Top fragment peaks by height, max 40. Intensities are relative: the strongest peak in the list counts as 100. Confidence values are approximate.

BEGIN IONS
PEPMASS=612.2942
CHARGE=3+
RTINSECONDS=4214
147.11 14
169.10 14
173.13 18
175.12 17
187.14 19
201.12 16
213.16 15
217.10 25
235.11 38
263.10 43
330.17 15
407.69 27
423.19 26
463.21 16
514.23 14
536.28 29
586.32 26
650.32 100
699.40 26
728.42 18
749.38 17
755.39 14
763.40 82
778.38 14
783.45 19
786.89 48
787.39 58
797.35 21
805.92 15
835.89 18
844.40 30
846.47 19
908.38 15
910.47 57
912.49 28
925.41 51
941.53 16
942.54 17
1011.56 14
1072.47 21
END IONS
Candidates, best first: {"FDYKDQQFLNLM(+15.99)EK": 0.99}
Calculated monoisotopic mass: 1833.8607 Da
Mass error: +0.0 ppm
Explained intensity: 67%
Backbone bonds with an ion: 9 of 13
Neutral mass: 1833.861 Da
Peaks accounted for:
y1	147.11
a2	235.11
b2	263.10
y3	423.19
b7^2	463.21
y4	536.28
y5-CH4SO	586.32
y5	650.32
y6-CH4SO	699.40
y6	763.40
y12-NH3^2	778.38
y12^2	786.89
y12^2 iso1	787.39
b6	797.35
y13^2	844.40
y7-CH4SO	846.47
b7-NH3	908.38
y7	910.47
b7	925.41
b8	1072.47

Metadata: The sample under study is from Homo sapiens. The peptides result from digestion with trypsin. Instrument: Orbitrap Fusion Lumos, HCD.